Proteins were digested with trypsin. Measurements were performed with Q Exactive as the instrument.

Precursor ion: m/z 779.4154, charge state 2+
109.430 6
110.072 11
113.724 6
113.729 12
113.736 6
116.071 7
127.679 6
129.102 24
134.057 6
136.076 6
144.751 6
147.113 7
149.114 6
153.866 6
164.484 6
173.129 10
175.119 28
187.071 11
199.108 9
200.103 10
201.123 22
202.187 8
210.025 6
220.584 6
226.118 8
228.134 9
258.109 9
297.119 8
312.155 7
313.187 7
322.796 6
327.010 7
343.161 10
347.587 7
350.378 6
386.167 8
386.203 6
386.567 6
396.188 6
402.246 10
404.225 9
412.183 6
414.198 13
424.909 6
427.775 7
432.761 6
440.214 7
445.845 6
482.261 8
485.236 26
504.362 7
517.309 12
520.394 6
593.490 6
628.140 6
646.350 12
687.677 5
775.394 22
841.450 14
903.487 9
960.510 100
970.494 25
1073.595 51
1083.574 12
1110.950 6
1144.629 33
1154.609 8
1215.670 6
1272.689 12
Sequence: ADVGAALGKEEIQTR
How sure: 99%
Modified residues: none
Chemical formula: C65H112N20O24
Precursor mass error: +0.3 ppm
Share of listed intensity explained: 50%
Backbone bonds with an ion: 12 of 14
Cleavage: one end was not made by the enzyme
Order not fixed by the main ion series: A1-D2, Q13-T14
Peak labels:
- 175.119: y1
- 404.225: y3
- 517.309: y4
- 646.350: y5
- 775.394: y6
- 903.487: y7
- 960.510: y8
- 1073.595: y9
- 1144.629: y10
- 1215.670: y11
- 1272.689: y12
- 187.071: b2
- 343.161: b4
- 414.198: b5
- 485.236: b6
- 1154.609: b12
- 396.188: b5-H2O
- 386.203: a5
- 200.103: GAA internal
- 228.134: VGA internal
- 313.187: GAAL internal